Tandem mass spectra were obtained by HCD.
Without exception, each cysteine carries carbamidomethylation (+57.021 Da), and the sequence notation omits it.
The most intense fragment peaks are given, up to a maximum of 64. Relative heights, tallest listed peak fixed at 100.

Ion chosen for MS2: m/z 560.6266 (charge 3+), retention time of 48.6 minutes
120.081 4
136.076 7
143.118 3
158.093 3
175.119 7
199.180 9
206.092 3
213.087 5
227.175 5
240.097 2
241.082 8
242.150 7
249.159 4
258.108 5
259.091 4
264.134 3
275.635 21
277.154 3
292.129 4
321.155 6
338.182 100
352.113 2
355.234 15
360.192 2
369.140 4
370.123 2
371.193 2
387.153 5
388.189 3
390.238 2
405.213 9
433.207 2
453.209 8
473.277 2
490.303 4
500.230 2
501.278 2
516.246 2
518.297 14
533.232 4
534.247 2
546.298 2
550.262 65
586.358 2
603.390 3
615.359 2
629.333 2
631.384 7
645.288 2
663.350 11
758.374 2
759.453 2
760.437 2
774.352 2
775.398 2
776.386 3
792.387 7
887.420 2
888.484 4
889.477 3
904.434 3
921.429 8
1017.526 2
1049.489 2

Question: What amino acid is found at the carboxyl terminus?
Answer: Arginine, symbol R.

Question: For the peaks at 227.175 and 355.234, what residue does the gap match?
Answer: A residue mass of 128.059, that of glutamine (Q), matches the observed gap of 128.059.

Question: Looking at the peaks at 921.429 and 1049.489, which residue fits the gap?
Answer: The distance between the peaks is 128.060, which fits the residue mass of glutamine (Q), 128.059.

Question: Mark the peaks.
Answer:
y1 175.119
y2 338.182
y3 453.209
y4 550.262
y4 2+ 275.635
y5 663.350
y6 792.387
y7 921.429
y8 1049.489
b2 227.175
b3 355.234
b4 518.297
b5 631.384
b7 888.484
b8 1017.526
y1-NH3 158.093
y2-NH3 321.155
y4-NH3 533.232
y6-NH3 2+ 388.189
y8-H2O 2+ 516.246
a2 199.180
a4 490.303
a5 603.390
int PN[Deamidated] 213.087
int QE-H2O 240.097
int EE-H2O 241.082
int LQ 242.150
int YI-CO 249.159
int QE 258.108
int EE 259.091
int QY-CO 264.134
int YI 277.154
int QY 292.129
int QEE-H2O 369.140
int IQE 371.193
int QEE 387.153
int LQY 405.213
imm. Y 136.076

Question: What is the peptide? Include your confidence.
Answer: LLQYIQEEIPN[Deamidated]YR, probability 99%

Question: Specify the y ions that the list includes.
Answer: y1, y2, y3, y4, y5, y6, y7 and y8.

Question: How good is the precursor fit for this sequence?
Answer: m/z (calc) = 560.6262; error = +0.8 ppm.

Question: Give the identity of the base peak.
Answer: At m/z 338.182: y2, corresponding to the last 2 residues (YR), charge 1+.

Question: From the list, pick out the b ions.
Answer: b2, b3, b4, b5, b7 and b8.